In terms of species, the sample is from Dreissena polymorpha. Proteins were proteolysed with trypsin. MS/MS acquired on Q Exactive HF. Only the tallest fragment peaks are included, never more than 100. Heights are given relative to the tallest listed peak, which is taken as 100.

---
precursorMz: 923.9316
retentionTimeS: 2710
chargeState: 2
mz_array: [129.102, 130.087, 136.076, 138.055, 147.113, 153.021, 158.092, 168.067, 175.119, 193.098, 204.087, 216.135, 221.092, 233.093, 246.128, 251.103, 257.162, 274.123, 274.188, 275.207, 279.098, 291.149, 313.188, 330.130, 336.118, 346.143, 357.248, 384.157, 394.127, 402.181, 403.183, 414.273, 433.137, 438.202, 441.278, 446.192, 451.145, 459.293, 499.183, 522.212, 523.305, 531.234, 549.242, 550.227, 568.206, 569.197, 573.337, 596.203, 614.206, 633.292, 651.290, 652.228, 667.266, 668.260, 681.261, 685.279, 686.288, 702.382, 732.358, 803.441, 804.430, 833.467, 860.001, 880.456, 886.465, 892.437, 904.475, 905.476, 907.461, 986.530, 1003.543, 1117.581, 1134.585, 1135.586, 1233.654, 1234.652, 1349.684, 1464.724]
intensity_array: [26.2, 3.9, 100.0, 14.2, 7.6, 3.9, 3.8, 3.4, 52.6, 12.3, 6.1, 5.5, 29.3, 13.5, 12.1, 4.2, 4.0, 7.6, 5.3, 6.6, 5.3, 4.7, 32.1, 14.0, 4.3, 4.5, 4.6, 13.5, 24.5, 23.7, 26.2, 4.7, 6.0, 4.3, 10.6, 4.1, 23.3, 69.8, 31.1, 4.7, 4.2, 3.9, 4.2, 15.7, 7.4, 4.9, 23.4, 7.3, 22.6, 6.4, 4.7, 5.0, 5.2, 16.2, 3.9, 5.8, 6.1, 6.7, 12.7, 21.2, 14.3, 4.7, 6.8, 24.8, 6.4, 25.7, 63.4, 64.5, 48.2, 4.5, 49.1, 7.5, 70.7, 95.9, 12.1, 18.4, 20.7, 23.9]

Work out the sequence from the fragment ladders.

A precursor at m/z 923.9316 with charge 2+ means a neutral mass of 1845.849 Da.

Here is the y series, read from the C-terminus and starting from water plus a proton (19.018):
y1 147.113: +128.095 = K
y2 275.207: +128.094 = K
y4 459.293: +184.086 = a gap that could be P + S
y5 573.337: +114.044 = N
y6 702.382: +129.045 = E
y8 904.475: +202.093 = a gap that could be A + M, or T + T
y9 1003.543: +99.068 = V
y10 1134.585: +131.042 = M
y11 1233.654: +99.069 = V
Whole peptide (MH+) minus the last y ion: 613.20 = residues not identified by this step

From a start of one proton (1.007), the b ions read from the N-terminal end:
b2 221.092: +220.085 = a gap that could be G + Y
b3 384.157: +163.065 = Y
b4 499.183: +115.026 = D
b5 614.206: +115.023 = D

Putting the steps together: <gap 220.085>YDDVMV<gap 202.093>EN<gap 184.086>KK. This is not a full sequence.

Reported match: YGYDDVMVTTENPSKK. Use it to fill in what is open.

220.085 Da is YG, whose residues add up to 220.085.
202.093 Da is TT, whose residues add up to 202.095.
184.086 Da is PS, whose residues add up to 184.085.
The peptide's calculated mass is 1845.845 Da.

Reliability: 99%
Ions assigned:
147.113  y1
275.207  y2
459.293  y4
573.337  y5
702.382  y6
904.475  y8
1003.543  y9
1134.585  y10
1233.654  y11
732.358  y13++
221.092  b2
384.157  b3
499.183  b4
614.206  b5
129.102  y1-H2O
130.087  y1-NH3
886.465  y8-H2O
596.203  b5-H2O
193.098  a2
216.135  int. SK
251.103  int. YD-CO
279.098  int. YD
313.188  int. PSK
330.130  int. DDV
336.118  int. GYD
346.143  int. DVM
394.127  int. YDD
446.192  int. TTEN
451.145  int. GYDD
136.076  Imm-Y
905.476  y8 isotope
1135.586  y10 isotope
1234.652  y11 isotope